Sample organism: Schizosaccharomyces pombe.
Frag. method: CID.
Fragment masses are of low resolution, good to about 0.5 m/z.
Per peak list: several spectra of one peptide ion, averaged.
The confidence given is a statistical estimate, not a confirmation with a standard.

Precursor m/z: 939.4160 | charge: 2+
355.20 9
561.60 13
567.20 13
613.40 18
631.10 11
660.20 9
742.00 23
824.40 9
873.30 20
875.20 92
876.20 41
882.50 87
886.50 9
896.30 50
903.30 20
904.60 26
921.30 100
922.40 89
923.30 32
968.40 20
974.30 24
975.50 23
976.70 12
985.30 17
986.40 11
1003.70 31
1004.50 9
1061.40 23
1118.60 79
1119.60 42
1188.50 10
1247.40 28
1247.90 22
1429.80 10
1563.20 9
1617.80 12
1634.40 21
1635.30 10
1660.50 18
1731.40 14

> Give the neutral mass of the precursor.
Applying (m/z − 1.00728) × 2 yields 1876.817 Da.

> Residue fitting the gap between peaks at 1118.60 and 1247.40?
The gap comes to 128.80. The residue that fits is glutamate (E), residue mass 129.04.

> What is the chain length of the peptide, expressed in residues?
17 residues.

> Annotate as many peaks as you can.
y8 = 875.20 | y9 = 974.30 | y10 = 1061.40 | y11 = 1118.60 | y12 = 1247.40 | y15 = 1634.40 | b5 = 631.10 | b11 = 1188.50 | b15 = 1660.50 | b16 = 1731.40 | b3-18 = 355.20 | b6-18 = 742.00 | b9-18 = 985.30 | y8 isotope = 876.20 | b9-18 isotope = 986.40 | y11 isotope = 1119.60 | y15 isotope = 1635.30

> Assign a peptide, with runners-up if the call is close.
#1 DKEEEEGSVANEEDVAK (confident)

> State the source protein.
PWWP domain-containing protein2 (pdp2, O94312), residues 324 to 340.

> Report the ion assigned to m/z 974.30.
The peak at m/z 974.30 is the ion y9, which here means the last 9 residues (VANEEDVAK), charge 1+.

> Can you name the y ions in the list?
y8, y9, y10, y11, y12 and y15.

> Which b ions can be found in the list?
b5, b11, b15 and b16.